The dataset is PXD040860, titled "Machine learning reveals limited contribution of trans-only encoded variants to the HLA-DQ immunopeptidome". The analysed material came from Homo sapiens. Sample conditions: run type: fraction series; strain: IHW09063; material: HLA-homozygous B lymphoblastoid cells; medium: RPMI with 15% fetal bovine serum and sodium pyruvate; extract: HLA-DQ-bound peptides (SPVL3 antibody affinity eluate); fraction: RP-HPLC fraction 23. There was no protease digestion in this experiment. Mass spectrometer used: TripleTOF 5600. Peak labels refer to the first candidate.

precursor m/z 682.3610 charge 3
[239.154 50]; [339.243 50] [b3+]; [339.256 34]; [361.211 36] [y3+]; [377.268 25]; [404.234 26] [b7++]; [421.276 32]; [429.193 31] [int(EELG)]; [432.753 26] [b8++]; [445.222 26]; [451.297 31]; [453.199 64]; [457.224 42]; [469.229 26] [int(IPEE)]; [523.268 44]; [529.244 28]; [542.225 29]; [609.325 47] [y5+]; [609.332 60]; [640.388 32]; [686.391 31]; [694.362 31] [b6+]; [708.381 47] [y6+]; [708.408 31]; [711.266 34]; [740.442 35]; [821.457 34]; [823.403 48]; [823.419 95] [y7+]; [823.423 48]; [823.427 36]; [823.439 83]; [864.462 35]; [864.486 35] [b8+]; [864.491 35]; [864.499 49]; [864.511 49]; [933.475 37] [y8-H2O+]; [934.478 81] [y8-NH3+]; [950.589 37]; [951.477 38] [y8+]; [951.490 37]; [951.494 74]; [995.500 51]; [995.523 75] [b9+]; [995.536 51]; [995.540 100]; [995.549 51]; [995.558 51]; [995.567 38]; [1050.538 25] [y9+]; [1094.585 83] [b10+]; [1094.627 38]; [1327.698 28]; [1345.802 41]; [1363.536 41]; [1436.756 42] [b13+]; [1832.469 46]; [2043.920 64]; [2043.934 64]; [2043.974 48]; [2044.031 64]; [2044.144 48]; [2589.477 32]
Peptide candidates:
#1 KPIPEELGMVQDVTFVDK, probability 99%
Mods: none | Chemical formula: C92H149N21O29S | Bond coverage: 10 of 17 | Source protein: Cochlin (COCH, O43405) | Protein positions: 303-320 | Measured neutral mass: 2044.061 Da